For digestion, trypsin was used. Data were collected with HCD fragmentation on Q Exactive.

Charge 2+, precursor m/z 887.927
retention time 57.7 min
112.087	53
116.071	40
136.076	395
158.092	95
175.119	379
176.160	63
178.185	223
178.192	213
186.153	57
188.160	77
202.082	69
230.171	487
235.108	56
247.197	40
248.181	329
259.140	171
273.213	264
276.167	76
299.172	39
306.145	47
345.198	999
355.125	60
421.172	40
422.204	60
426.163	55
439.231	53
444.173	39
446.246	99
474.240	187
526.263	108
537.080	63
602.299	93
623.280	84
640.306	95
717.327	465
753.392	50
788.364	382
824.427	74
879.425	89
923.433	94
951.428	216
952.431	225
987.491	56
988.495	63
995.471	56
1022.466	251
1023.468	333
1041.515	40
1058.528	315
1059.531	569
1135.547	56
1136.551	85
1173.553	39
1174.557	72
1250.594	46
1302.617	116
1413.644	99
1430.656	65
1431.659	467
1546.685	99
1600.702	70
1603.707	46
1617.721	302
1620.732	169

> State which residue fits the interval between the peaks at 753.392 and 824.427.
The residue matching the gap of 71.035 is alanine (A), residue mass 71.037.

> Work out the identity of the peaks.
b1 = 345.198; whole tag = 230.171; b4 = 717.327; immonium Y = 136.076; b5 = 788.364; y1 = 175.119; y9 = 1058.528; b7 = 1022.466; b6 M+1 = 952.431; b6 = 951.428; b2 = 474.240; y2-NH3 = 259.140; y4 = 526.263; a2 = 446.246; y1-NH3 = 158.092; y5 = 640.306; a6 = 923.433; b3 = 602.299; y5-NH3 = 623.280; y2 = 276.167; y7 = 824.427; internal-NS = 202.082; y12 = 1430.656; y8 M+1 = 988.495; y3-NH3 = 422.204; internal-AY = 235.108; y8 = 987.491; b8 = 1135.547; y3 = 439.231; immonium R-NH3 = 112.087; y6 = 753.392; internal-AYA = 306.145; internal-DAYA = 421.172; y10 = 1173.553; internal-AIN = 299.172; internal-EQDA = 444.173

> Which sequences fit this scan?
[TMT6plex]-N[Deamidated]EQDAYAINSYTR [near certain, 99%]

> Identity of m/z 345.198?
The ion b1 gives the peak at m/z 345.198; it corresponds to the first residue (N), charge 1+.

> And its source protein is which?
Acetyl-CoA acetyltransferase, mitochondrial (ACAT1, P24752), residues 209 to 221.

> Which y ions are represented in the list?
y1, y2, y3, y4, y5, y6, y7, y8, y9, y10 and y12.

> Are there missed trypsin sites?
Count: 0.